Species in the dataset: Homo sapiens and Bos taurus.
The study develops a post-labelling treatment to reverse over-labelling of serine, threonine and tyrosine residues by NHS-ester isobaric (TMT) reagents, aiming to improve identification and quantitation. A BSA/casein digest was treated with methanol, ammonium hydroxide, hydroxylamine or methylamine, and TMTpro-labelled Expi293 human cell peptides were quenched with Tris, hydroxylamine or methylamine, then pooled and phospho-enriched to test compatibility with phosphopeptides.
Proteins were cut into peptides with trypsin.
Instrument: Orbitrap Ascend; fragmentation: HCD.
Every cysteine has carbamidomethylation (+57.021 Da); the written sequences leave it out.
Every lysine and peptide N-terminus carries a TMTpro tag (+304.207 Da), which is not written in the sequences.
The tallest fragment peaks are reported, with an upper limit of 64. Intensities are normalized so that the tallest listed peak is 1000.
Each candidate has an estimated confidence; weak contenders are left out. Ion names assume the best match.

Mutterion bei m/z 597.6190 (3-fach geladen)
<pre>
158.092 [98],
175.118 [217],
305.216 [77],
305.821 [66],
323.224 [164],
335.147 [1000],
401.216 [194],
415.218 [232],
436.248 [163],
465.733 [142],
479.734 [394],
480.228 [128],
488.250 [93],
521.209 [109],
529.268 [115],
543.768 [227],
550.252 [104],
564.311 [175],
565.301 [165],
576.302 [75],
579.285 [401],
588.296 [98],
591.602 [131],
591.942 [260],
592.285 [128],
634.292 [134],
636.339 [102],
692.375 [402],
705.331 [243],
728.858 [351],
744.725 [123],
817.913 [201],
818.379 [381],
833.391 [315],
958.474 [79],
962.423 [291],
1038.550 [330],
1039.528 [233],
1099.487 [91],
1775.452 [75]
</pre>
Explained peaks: y1+ = 175.118, y2+ = 335.147, y4+ = 521.209, y5+ = 634.292, y6+ = 705.331, y7+ = 833.391, y8+ = 962.423, y9+ = 1099.487, y9++ = 550.252, b1+ = 436.248, b2+ = 564.311, b3+ = 692.375, b4++ = 415.218, b5+ = 958.474, b5++ = 479.734, b6++ = 543.768, b7++ = 579.285, b10++ = 728.858, y1-NH3+ = 158.092, precursor-NH3+++ = 591.942
Possible peptides:
#1 MQQHEQALADCR [0.99]
Modifications: only the fixed ones
Molecular formula: C66[13C]7H120N22[15N]2O24S2
Calculated monoisotopic mass: 1789.8524 Da